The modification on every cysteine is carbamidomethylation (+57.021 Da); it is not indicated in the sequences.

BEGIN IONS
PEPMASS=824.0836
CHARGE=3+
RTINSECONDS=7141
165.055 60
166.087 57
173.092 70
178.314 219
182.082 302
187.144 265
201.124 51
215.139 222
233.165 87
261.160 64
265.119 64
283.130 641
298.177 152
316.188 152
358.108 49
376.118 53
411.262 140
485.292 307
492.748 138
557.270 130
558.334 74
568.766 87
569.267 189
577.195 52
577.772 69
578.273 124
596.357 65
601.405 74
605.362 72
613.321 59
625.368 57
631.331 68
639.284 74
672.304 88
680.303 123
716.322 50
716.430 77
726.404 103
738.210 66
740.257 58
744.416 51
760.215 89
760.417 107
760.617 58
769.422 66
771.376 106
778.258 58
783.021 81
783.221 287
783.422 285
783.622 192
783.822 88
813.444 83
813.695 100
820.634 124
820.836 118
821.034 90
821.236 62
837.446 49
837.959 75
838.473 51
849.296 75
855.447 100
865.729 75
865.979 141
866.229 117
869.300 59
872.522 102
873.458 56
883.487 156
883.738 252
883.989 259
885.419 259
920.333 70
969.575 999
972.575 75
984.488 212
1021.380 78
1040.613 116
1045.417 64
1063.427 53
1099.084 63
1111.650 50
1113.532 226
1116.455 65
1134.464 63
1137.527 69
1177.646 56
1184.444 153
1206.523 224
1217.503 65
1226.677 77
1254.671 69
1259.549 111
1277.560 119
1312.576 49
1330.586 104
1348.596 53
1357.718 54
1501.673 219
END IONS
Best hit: RGQTGGDVNVEMDAAPGVDLSRIL
Assignment confidence: very strong
Close rivals: none in contention
Formula: C102H172N32O37S
Monoisotopic mass: 2469.2282 Da
Error: +0.3 ppm
Bond coverage: 12 of 23
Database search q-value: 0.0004
Order not shown by the fragments: R1-D7, G17-V18, L20-L24
Fragment ions:
358.108,internal EMD-H2O
376.118,internal EMD
485.292,y9++
492.748,b10++
601.405,y5+
672.304,b7+
680.303,b13++
716.430,y6+
771.376,b8+
872.522,y8+
885.419,b9+
969.575,y9+
984.488,b10+
1040.613,y10+
1111.650,y11+
1113.532,b11+
1226.677,y12+
1357.718,y13+
1501.673,b15+

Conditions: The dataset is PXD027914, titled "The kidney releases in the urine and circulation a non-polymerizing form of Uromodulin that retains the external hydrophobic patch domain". The sample comes from Homo sapiens. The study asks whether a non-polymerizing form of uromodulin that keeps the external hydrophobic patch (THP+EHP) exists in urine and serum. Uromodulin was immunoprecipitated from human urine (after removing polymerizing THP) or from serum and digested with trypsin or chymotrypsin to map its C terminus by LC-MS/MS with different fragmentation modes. The sample: method: Orbitrap Fusion Lumos, chymotrypsin digest, EThcD. Digestion protease: chymotrypsin. The fragmentation method was HCD.